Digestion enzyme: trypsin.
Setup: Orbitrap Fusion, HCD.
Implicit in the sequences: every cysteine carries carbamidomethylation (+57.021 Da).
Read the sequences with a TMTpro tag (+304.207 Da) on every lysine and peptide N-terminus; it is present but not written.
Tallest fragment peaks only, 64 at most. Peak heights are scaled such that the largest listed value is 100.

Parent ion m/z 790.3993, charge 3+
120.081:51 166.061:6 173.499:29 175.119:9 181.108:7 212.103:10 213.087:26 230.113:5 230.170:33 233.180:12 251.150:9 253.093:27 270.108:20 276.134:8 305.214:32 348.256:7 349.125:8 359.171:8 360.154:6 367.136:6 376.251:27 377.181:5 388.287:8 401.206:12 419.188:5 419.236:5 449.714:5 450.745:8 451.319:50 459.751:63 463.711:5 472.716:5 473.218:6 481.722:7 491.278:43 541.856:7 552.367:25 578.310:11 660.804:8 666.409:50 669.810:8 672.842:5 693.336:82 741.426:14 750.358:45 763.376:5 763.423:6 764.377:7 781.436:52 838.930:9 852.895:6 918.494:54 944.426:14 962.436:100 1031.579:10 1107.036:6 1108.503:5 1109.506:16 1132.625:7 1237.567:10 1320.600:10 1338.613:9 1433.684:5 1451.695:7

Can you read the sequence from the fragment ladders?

The precursor ion at m/z 790.3993 carries charge 3+, so its neutral mass is 2368.176 Da.

The y-ion series, read from the C-terminus, with a start of 19.018 (water plus a proton):
y1 451.319: +432.301 = K(+304.21)
y2 552.367: +101.048 = T
y3 666.409: +114.042 = N
y4 781.436: +115.027 = D
y5 918.494: +137.058 = H
y6 1031.579: +113.085 = L/I
y7 1132.625: +101.046 = T
From: last y ion; to: whole peptide (MH+); difference: 1236.56 = an unread stretch

b ions, from the N-terminus, starting at a proton (1.007):
b1 376.251: +375.244 = A with the terminal +304.21
b2 491.278: +115.027 = D
b3 578.310: +87.032 = S
b4 693.336: +115.026 = D
b5 750.358: +57.022 = G
b7 962.436: +212.078 = possibly D + P
b8 1109.506: +147.070 = F
b9 1237.567: +128.061 = Q
b10 1338.613: +101.046 = T
b11 1451.695: +113.082 = L/I

Reading, N- to C-terminus: ADSDG[212.078 Da]FQTLHDNTK (unresolved stretches are given as masses). Each L may be isoleucine.

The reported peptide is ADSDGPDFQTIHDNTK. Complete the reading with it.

The gap of 212.078 is PD, calculated 212.080.
Its calculated mass is 2368.179 Da, and the precursor gives 2368.176.

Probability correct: 99%
Marked peaks: F immonium = 120.081 | internal-QT-H2O = 212.103 | internal-PD = 213.087 | internal-QT = 230.113 | internal-IH = 251.150 | internal-HD = 253.093 | internal-DGP = 270.108 | internal-FQ = 276.134 | whole tag = 305.214 | a1 = 348.256 | internal-FQT-H2O = 359.171 | internal-PDF = 360.154 | internal-HDN = 367.136 | b1 = 376.251 | internal-FQT = 377.181 | y5-H2O++ = 450.745 | y1 = 451.319 | y5++ = 459.751 | b2 = 491.278 | y2 = 552.367 | b3 = 578.310 | y3 = 666.409 | b4 = 693.336 | b5 = 750.358 | y4-H2O = 763.423 | y4 = 781.436 | y12++ = 838.930 | y5 = 918.494 | b7-H2O = 944.426 | b7 = 962.436 | y6 = 1031.579 | b8 = 1109.506 | y7 = 1132.625 | b9 = 1237.567 | b10-H2O = 1320.600 | b10 = 1338.613 | b11-H2O = 1433.684 | b11 = 1451.695